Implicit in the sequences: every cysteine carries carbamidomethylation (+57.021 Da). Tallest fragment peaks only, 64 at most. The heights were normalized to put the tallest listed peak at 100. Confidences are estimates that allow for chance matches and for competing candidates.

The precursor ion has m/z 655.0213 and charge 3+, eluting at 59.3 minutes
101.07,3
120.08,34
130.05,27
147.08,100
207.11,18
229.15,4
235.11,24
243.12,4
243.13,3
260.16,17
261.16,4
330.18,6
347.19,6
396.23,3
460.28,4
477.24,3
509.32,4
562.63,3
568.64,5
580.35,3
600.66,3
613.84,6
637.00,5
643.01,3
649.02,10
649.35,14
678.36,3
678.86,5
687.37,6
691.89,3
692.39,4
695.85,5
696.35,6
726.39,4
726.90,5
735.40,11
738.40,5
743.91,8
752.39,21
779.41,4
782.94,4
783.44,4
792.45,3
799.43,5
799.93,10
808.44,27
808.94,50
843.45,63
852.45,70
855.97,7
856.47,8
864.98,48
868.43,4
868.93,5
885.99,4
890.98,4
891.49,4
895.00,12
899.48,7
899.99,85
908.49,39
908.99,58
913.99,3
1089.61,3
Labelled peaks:
y1	147.08
y2	260.16
y3	347.19
y4	460.28
y10	1089.61
y11++	613.84
y12++	687.37
y13++	743.91
y14++	808.44
y15++	864.98
y16++	908.49
b2	235.11
b4	477.24
b12++	695.85
b13++	752.39
b14++	808.94
b15++	852.45
b16++	908.99
y1-NH3	130.05
y2-NH3	243.13
y12-H2O++	678.36
y12-NH3++	678.86
y13-NH3++	735.40
y14-H2O++	799.43
y15-H2O++	855.97
y15-NH3++	856.47
y16-H2O++	899.48
b3-H2O	330.18
b14-H2O++	799.93
b15-H2O++	843.45
b16-H2O++	899.99
a2	207.11
parent-H2O+++	649.02
parent-NH3+++	649.35
int LF	261.16
imm(Q)	101.07
imm(F)	120.08
b12++ iso1	696.35
Leading candidate: FSIELFHTMGRALLSLQ
Est. probability: 99%
Not ruled out: none found
Modified residues: none; Calculated mass: 1962.0397 Da; Precursor error: +1.2 ppm; Residues the ladder does not order: T8-A12

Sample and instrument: Sample conditions: run type: standard. Fragmentation method: HCD. Sample: chemically synthesised peptides.